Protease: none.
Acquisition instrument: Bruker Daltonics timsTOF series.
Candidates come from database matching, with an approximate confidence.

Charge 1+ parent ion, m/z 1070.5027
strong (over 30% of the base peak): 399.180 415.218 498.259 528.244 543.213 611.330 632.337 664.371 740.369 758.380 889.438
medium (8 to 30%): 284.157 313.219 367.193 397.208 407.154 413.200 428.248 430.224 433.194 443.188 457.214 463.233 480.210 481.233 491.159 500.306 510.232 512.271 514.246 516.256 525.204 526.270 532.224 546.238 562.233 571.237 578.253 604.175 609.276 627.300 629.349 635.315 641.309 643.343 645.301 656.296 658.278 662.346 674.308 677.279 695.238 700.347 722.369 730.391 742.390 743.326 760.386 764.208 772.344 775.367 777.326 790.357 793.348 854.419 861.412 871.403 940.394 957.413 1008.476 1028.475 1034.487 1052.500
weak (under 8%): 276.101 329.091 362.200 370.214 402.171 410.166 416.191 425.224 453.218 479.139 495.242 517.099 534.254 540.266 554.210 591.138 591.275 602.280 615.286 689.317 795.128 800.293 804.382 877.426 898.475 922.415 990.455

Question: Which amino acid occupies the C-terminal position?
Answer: Tyrosine, i.e. Y.

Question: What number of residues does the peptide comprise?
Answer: It contains 9 residues.

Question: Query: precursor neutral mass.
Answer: Evaluating 1 × (m/z − 1.00728) gives 1069.495 Da.

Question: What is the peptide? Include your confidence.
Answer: IVDSLTEMY - 0.99

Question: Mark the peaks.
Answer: b4-H2O = 397.21; b4 = 415.22; y4-H2O = 525.20; y4 = 543.21; b6-H2O = 611.33; b6 = 629.35; y5 = 656.30; a7 = 730.39; b7-H2O = 740.37; y6 = 743.33; b7 = 758.38; b8 = 889.44; y8 = 957.41; parent-H2O = 1052.50

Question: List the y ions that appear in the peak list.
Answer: y4, y5, y6 and y8.

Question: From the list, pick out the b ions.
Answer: b4, b6, b7 and b8.

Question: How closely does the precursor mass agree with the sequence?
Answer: That is an error of -4.4 ppm, since the calculated m/z is 1070.5074.